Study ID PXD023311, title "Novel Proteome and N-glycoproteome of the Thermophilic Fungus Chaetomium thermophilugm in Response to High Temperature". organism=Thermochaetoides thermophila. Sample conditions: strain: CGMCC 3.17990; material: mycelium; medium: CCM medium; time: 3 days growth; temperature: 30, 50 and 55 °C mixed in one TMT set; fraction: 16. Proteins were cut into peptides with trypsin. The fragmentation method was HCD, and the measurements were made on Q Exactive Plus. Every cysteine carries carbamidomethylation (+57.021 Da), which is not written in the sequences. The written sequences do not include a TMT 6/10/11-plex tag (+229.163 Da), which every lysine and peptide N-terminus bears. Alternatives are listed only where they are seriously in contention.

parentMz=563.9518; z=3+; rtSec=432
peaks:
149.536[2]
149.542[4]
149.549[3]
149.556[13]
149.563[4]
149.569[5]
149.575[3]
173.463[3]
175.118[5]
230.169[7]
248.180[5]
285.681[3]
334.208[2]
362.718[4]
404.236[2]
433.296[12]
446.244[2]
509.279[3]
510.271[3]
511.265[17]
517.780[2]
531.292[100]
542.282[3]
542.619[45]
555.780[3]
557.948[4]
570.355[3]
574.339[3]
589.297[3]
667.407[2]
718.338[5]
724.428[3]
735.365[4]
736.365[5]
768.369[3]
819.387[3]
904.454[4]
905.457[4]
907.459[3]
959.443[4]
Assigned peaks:
| m/z | ion |
|---|---|
| 230.169 | tag ion |
| 285.681 | y3^2 |
| 334.208 | y4^2 |
| 362.718 | y5^2 |
| 433.296 | y2 |
| 542.619 | precursor-CH4SO^3 |
| 557.948 | precursor-H2O^3 |
| 570.355 | y3 |
| 589.297 | b3 |
| 667.407 | y4 |
| 718.338 | b4 |
| 724.428 | y5 |
| 819.387 | b5 |
| 959.443 | b7-CH4SO |
Suggested sequence: ACQETM[Oxidation]GPHGK
Reliability: confident
Modified residues: oxidation on M6
Formula: C64[13C]8H118N18[15N]2O22S2
Theoretical neutral mass: 1688.8380 Da
Mass error: -2.6 ppm
Backbone bonds with an ion: 7 of 10